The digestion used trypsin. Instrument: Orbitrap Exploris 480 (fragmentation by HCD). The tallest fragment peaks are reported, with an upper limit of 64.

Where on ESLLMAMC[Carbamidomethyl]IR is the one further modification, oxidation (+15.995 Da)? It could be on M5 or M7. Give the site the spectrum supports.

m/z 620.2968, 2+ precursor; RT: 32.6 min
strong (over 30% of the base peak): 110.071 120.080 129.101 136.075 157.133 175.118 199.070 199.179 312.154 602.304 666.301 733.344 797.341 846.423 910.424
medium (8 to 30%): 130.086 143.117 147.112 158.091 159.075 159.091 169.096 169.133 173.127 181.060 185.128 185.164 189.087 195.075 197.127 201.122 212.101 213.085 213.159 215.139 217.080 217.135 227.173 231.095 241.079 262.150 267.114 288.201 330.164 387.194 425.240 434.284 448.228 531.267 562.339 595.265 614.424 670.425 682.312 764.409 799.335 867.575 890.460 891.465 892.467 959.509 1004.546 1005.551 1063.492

y_4+ at 595.265 and y_5+ at 666.301 can be explained by M7 but not by M5. M7 is the modified position, so the peptide reads ESLLMAM[Oxidation]C[Carbamidomethyl]IR.

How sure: 0.99
Fragment assignments:
* 158.091 = y_1-NH3+
* 175.118 = y_1+
* 189.087 = a_2+
* 199.070 = b_2-H2O+
* 217.080 = b_2+
* 288.201 = y_2+
* 312.154 = b_3-H2O+
* 330.164 = b_3+
* 425.240 = b_4-H2O+
* 448.228 = y_3+
* 531.267 = y_4-CH4SO+
* 595.265 = y_4+
* 602.304 = y_5-CH4SO+
* 666.301 = y_5+
* 733.344 = y_6-CH4SO+
* 797.341 = y_6+
* 846.423 = y_7-CH4SO+
* 910.424 = y_7+
* 959.509 = y_8-CH4SO+